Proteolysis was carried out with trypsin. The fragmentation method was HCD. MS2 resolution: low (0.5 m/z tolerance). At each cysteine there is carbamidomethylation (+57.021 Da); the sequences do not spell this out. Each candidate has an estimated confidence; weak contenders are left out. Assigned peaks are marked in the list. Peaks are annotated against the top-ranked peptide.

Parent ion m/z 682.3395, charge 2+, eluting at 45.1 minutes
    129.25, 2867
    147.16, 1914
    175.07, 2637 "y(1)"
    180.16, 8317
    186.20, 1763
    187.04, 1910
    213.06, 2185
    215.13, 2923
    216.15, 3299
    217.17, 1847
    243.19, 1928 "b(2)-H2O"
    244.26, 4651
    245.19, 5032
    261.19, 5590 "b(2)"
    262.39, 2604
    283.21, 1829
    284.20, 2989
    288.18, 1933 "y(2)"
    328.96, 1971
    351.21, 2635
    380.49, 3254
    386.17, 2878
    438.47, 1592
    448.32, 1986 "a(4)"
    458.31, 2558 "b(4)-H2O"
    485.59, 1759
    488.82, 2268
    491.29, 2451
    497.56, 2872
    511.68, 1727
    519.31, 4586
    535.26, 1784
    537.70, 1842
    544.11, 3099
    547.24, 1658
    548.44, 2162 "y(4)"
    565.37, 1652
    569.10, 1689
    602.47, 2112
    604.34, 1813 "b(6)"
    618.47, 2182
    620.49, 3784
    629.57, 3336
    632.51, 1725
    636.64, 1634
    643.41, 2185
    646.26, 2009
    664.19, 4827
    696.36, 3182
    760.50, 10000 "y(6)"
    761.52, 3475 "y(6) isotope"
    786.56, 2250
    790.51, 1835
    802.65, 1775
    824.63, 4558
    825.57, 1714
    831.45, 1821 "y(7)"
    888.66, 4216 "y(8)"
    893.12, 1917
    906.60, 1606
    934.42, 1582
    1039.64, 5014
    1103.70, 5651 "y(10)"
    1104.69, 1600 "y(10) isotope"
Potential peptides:
1. LM(+15.99)SQGAPDM(+15.99)IIR (prob. 99%)
Intensity explained: 26% | Backbone bonds with an ion: 7 of 11 | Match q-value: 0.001 | Taxon: Deinococcus radiodurans